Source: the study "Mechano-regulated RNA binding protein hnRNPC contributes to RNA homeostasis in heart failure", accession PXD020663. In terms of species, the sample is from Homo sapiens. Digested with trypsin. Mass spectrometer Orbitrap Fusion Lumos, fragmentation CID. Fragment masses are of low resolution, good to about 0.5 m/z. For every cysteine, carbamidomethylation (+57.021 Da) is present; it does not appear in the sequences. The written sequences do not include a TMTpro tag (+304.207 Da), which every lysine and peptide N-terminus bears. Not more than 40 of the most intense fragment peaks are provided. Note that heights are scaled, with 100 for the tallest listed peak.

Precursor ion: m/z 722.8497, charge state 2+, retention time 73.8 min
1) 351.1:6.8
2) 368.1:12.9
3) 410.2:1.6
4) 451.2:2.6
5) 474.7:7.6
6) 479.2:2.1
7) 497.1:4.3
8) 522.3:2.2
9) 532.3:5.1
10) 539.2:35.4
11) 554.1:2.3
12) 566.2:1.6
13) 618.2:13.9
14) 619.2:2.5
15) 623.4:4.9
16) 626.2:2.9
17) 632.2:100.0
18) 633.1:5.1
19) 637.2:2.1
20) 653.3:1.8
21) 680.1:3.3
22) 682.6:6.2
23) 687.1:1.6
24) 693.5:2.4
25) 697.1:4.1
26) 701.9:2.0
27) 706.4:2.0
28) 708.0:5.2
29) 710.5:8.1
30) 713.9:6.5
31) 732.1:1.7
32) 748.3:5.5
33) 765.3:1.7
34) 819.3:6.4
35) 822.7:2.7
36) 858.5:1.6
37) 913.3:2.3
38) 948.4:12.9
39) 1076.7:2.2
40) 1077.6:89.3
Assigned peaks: 368.1 [y2 +WY], 497.1 [y3 +E], 626.2 [y4 +E], 697.1 [y5 +A], 913.3 [y7 +SE], 532.3 [b2 +NI], 619.2 [b3 +S], 748.3 [b4 +E], 819.3 [b5 +A], 948.4 [b6 +E], 1077.6 [b7 +E], 479.2 [y3-H2O], 713.9 [prec-H2O++]
What it could be:
1. NISEAEEWY - high
Modified residues: only the fixed ones
Calculated mass: 1443.6843 Da
Error: +0.4 ppm
Bond coverage: 6 of 8
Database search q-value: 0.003
Protein: Desmin (DES, P17661)
Position in protein: 288-296